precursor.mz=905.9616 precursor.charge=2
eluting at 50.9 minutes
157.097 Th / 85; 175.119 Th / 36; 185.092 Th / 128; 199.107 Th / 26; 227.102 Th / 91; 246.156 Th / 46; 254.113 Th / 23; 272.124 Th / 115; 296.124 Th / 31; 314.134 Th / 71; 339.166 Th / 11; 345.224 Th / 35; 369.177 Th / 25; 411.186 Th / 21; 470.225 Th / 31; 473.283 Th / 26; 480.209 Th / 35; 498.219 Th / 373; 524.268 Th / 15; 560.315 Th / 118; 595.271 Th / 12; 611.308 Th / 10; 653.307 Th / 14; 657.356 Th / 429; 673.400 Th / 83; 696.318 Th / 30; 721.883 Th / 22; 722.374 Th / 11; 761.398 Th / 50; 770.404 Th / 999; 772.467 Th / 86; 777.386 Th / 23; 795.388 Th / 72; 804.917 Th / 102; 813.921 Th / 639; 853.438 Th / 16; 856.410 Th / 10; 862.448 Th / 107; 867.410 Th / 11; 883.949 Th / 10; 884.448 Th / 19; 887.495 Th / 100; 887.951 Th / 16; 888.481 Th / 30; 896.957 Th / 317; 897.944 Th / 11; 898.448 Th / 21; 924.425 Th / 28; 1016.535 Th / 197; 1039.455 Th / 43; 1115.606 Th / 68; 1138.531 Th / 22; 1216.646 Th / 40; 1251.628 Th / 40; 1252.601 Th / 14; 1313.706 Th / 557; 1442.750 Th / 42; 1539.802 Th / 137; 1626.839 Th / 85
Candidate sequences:
* SPSPEPTVEDVISQVAR - high
PTMs: none | Elemental formula: C77H127N21O29 | Precursor mass error: -1.2 ppm | Share of listed intensity explained: 96% | Bond coverage: 16 of 16 | Order not shown by the fragments: none
Fragment assignments: 175.119 = y1+, 246.156 = y2+, 345.224 = y3+, 473.283 = y4+, 560.315 = y5+, 673.400 = y6+, 772.467 = y7+, 887.495 = y8+, 1016.535 = y9+, 1115.606 = y10+, 1216.646 = y11+, 1313.706 = y12+, 657.356 = y12++, 1442.750 = y13+, 721.883 = y13++, 1539.802 = y14+, 770.404 = y14++, 1626.839 = y15+, 813.921 = y15++, 862.448 = y16++, 185.092 = b2+, 272.124 = b3+, 369.177 = b4+, 498.219 = b5+, 595.271 = b6+, 696.318 = b7+, 795.388 = b8+, 924.425 = b9+, 1039.455 = b10+, 1138.531 = b11+, 761.398 = y14-H2O++, 804.917 = y15-H2O++, 853.438 = y16-H2O++, 254.113 = b3-H2O+, 480.209 = b5-H2O+, 157.097 = a2+, 470.225 = a5+, 896.957 = prec-H2O++, 199.107 = int(PT), 227.102 = int(PE), 296.124 = int(SPE-H2O), 314.134 = int(SPE), 411.186 = int(PSPE), 524.268 = int(PEPTV)

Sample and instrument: Sample conditions: run type: standard. Acquired with HCD fragmentation. Source: synthetic peptides.